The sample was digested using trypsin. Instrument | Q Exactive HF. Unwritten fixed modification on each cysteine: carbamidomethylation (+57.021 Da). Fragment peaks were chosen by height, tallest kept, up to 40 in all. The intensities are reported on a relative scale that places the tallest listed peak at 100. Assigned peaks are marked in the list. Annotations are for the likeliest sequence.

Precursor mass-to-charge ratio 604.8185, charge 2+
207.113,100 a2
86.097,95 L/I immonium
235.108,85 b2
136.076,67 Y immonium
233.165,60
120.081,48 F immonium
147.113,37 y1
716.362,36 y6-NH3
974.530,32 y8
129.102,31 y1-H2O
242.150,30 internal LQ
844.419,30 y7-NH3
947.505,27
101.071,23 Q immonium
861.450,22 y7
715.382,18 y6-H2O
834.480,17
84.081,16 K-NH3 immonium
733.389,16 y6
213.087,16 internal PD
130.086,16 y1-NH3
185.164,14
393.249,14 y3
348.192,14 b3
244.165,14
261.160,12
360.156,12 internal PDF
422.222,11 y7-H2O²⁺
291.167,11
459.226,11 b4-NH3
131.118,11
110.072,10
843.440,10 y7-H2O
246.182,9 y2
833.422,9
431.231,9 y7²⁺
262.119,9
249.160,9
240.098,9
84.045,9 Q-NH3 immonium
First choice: AYLQQPDFVK
Posterior probability: 99%
Other candidates: none
Modifications: none | Chemical formula: C57H85N13O16 | Precursor mass error: -1.1 ppm | Intensity explained: 79% | Neutral mass: 1207.622 Da | Residues whose order the peaks leave open: A1-Y2, Q5-D7